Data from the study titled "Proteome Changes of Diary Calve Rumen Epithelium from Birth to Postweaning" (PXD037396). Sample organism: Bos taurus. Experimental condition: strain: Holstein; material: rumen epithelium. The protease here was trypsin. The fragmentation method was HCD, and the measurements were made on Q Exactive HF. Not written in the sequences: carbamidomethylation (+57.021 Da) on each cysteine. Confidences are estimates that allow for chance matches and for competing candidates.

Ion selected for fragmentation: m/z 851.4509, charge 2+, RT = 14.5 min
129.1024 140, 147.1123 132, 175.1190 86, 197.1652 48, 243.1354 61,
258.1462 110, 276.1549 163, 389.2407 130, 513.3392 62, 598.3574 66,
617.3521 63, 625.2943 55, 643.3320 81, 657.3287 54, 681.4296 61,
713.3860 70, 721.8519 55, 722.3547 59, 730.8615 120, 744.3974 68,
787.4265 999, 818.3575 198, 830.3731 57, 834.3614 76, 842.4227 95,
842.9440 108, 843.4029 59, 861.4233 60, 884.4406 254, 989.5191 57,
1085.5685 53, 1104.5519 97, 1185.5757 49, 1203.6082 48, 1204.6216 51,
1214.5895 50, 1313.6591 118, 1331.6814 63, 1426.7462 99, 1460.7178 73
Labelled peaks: 129.10 (y1-H2O) | 147.11 (y1) | 243.14 (int. IE) | 258.15 (y2-H2O) | 276.15 (y2) | 389.24 (y3) | 598.36 (b5) | 617.35 (y5) | 657.33 (b11++) | 713.39 (b6) | 721.85 (y12-H2O++) | 722.35 (y12-NH3++) | 730.86 (y12++) | 842.94 (precursor-NH3++) | 843.40 (y7-H2O) | 861.42 (y7) | 989.52 (y8) | 1104.55 (y9) | 1203.61 (y10) | 1204.62 (y10 13C) | 1214.59 (b10) | 1313.66 (b11) | 1331.68 (y11) | 1426.75 (b12) | 1460.72 (y12)
Proposed peptide: KIEQVDKEDEVIEK
Reliability: secure
Other candidates: none in contention
Formula: C73H124N18O28
Precursor mass error: +2.3 ppm
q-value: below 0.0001
Protein match: Nucleolar protein 58 (NOP58, A0AAA9S0J8)
Protein positions: 461-474
Neutral mass: 1700.887 Da
Residues the ladder does not order: K1-I2, E8-D9